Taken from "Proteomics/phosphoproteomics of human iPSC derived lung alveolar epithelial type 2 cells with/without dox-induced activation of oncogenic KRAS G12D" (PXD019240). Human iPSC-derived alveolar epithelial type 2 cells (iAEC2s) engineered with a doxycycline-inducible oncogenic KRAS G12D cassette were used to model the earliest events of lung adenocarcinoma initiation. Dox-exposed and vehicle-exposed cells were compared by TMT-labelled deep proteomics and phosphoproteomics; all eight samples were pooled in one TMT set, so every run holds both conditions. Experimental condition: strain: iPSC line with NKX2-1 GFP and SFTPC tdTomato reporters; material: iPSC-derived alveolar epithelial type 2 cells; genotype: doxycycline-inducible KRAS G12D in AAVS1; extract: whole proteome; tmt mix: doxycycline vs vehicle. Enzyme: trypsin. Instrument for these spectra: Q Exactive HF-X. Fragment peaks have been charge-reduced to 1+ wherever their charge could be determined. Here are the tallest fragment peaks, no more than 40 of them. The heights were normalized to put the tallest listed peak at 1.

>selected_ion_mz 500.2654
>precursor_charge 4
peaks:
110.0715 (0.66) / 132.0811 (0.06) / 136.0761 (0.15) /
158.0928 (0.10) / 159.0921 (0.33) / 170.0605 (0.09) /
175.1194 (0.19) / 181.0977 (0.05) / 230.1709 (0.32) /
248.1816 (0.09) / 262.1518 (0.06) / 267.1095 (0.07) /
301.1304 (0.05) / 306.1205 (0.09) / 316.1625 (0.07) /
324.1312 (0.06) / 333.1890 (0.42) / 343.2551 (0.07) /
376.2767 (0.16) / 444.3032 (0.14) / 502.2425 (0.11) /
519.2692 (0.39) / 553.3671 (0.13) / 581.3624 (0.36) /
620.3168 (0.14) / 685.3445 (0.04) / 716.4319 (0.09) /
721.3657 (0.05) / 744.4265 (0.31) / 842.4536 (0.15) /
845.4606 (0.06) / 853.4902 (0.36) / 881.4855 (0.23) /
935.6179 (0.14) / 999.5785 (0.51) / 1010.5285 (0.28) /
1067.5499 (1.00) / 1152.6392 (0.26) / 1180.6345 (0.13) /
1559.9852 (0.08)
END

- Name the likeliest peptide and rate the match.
  [+229.1629]-LTHYHEGLPTTWGTR
Confidence: firm

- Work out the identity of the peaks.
  y1 +R at 175.1194; y3 +GT at 333.1890; y4 +W at 519.2692; y5 +T at 620.3168; y6 +T at 721.3657; b1 +[+229.1629]-L at 343.2551; b2 +T at 444.3032; b3 +H at 581.3624; b4 +Y at 744.4265; b5 +H at 881.4855; b6 +E at 1010.5285; b7 +G at 1067.5499; b8 +L at 1180.6345; y1-NH3 at 158.0928; y3-NH3 at 316.1625; y4-NH3 at 502.2425; a3 at 553.3671; a4 at 716.4319; a5 at 853.4902; a8 at 1152.6392; HE internal at 267.1095; HY internal at 301.1304; HEG-H2O internal at 306.1205; HEG internal at 324.1312; immonium H at 110.0715; immonium Y at 136.0761; immonium W at 159.0921; cleaved tag at 230.1709

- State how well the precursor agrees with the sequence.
  The theoretical m/z is 500.2653, which gives an error of +0.1 ppm.

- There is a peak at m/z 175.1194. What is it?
  The m/z 175.1194 peak is y1, meaning the last residue (R), charge 1+.

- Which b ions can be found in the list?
  b1, b2, b3, b4, b5, b6, b7 and b8.

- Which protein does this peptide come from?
  Multifunctional procollagen lysine hydroxylase and glycosyltransferase LH3 (PLOD3, O60568), residues 715 to 729.